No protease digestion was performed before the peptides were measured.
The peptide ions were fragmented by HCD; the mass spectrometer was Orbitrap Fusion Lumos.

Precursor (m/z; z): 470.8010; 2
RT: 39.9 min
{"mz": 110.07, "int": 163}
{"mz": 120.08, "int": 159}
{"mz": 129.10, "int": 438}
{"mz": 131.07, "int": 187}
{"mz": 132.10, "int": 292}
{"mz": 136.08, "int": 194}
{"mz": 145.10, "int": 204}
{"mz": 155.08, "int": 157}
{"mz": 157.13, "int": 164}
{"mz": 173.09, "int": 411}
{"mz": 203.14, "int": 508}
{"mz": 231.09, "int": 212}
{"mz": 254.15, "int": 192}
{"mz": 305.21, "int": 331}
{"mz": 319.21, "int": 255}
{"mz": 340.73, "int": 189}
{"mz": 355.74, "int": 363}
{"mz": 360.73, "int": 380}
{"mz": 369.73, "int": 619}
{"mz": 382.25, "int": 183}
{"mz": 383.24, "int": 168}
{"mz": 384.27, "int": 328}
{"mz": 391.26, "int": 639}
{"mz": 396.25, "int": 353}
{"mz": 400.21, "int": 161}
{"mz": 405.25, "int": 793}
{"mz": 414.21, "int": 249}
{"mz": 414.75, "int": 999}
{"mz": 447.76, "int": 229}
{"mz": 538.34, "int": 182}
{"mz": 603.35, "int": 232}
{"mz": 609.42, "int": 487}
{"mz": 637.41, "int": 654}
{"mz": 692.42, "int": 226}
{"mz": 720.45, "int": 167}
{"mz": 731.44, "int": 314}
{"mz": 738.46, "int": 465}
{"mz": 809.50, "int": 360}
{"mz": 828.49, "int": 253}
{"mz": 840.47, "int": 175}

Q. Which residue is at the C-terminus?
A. Leucine or isoleucine (L/I)

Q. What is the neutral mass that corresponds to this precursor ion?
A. The neutral mass is 939.587 Da, from (m/z − 1.00728) × 2.

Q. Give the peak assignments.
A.
132.10 → y1
145.10 → internal TA-CO
155.08 → internal PG
173.09 → internal TA
203.14 → y2
254.15 → internal VPG
319.21 → b6++
360.73 → b7-H2O++
369.73 → b7++
384.27 → b3
396.25 → b8-H2O++
405.25 → b8++
538.34 → b5
609.42 → a6
637.41 → b6
720.45 → b7-H2O
738.46 → b7
809.50 → b8

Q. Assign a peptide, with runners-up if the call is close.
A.
#1 RKVPGVTAI | 0.99

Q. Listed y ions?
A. y1 and y2.

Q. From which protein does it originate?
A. RNA-binding protein FXR1 (FXR1, P51114), residues 245 to 253 (not unique: other genes encoding it, 2).